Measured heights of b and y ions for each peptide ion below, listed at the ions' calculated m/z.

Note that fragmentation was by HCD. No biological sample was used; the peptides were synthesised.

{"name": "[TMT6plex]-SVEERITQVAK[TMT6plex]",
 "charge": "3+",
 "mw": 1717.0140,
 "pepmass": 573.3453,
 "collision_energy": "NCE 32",
 "peaks": {"587.361": [100, "y8 2+"],"545.313": [48, "b3"],"447.313": [33, "y2"],"522.840": [21, "y7 2+"],"415.732": [19, "b5 2+"],"546.381": [19, "y3"],"376.276": [15, "y1"],"586.827": [10, "b8 2+"],"701.417": [8, "y10 2+"],"775.488": [8, "y5"],"317.202": [6, "b1"],"674.356": [6, "b4"],"674.440": [6, "y4"],"636.361": [5, "b9 2+"],"888.572": [5, "y6"],"416.271": [3, "b2"],"472.274": [3, "b6 2+"],"651.883": [3, "y9 2+"],"671.880": [3, "b10 2+"],"224.160": [1, "y2 2+"],"273.694": [1, "y3 2+"]}}

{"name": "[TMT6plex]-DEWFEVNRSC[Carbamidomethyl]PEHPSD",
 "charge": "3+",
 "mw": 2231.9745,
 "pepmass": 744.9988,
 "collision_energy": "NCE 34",
 "peaks": {"889.904": [100, "b12 2+"],"318.130": [93, "y3"],"958.433": [52, "b13 2+"],"776.856": [27, "b10 2+"],"936.430": [26, "b5"],"221.077": [19, "y2"],"345.197": [15, "b1"],"660.319": [15, "b3"],"474.240": [14, "b2"],"807.387": [10, "b4"],"653.325": [6, "b8 2+"],"696.841": [6, "b9 2+"],"825.383": [5, "b11 2+"],"1035.499": [5, "b6"],"681.284": [3, "y6"],"1778.801": [3, "b12"],"455.188": [2, "y4"],"1149.541": [2, "b7"],"134.045": [1, "y1"],"649.283": [1, "y11 2+"]}}

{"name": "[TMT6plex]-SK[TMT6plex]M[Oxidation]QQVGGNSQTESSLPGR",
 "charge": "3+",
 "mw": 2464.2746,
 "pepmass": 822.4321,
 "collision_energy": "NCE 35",
 "peaks": {"1289.608": [100, "y13"],"329.193": [86, "y3"],"539.310": [57, "b5 2+"],"616.341": [52, "y6"],"846.432": [48, "y8"],"1061.522": [33, "y10"],"1388.676": [33, "y14"],"745.384": [29, "y7"],"175.119": [24, "y1"],"588.844": [24, "b6 2+"],"617.355": [24, "b7 2+"],"974.490": [24, "y9"],"1232.587": [24, "y12"],"442.277": [19, "y4"],"529.309": [19, "y5"],"702.887": [19, "b9 2+"],"746.403": [19, "b10 2+"],"337.734": [14, "b2 2+"],"475.281": [14, "b4 2+"],"1175.565": [14, "y11"],"317.202": [10, "b1"],"645.866": [10, "b8 2+"],"810.432": [10, "b11 2+"],"822.900": [10, "y16 2+"],"860.956": [10, "b12 2+"],"925.478": [10, "b13 2+"],"1012.510": [10, "b15 2+"],"1516.735": [10, "y15"],"232.140": [5, "y2"],"674.460": [5, "b2"],"1077.613": [5, "b5"],"1644.794": [5, "y16"]}}

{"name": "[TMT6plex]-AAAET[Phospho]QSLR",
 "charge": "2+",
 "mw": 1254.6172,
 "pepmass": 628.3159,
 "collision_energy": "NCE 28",
 "peaks": {"503.294": [100, "y4"],"175.119": [50, "y1"],"572.324": [41, "b4"],"375.235": [29, "y3"],"301.207": [27, "b1"],"288.203": [19, "y2"],"372.244": [14, "b2"],"443.282": [11, "b3"],"968.429": [7, "b7"],"1081.513": [7, "b8"],"884.387": [5, "y7"]}}

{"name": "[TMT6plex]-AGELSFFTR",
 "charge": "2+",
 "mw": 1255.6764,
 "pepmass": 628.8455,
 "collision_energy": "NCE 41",
 "peaks": {"687.387": [100, "b5"],"175.119": [74, "y1"],"487.271": [66, "b3"],"600.355": [46, "b4"],"834.456": [40, "b6"],"770.420": [27, "y6"],"956.484": [22, "y8"],"301.207": [20, "b1"],"657.336": [12, "y5"],"276.167": [11, "y2"],"358.229": [11, "b2"],"981.524": [10, "b7"],"423.235": [9, "y3"],"570.303": [8, "y4"],"899.462": [4, "y7"]}}

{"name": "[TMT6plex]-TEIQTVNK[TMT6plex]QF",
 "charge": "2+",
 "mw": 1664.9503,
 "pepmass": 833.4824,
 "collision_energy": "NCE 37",
 "peaks": {"460.260": [100, "b2"],"701.403": [63, "b4"],"802.451": [63, "b5"],"765.446": [59, "y4"],"573.345": [52, "b3"],"1093.620": [42, "y7"],"686.914": [40, "b8 2+"],"965.562": [40, "y6"],"1015.562": [36, "b7"],"901.519": [34, "b6"],"864.514": [29, "y5"],"750.943": [27, "b9 2+"],"651.403": [26, "y3"],"1206.704": [26, "y8"],"331.218": [22, "b1"],"1335.747": [19, "y9"]}}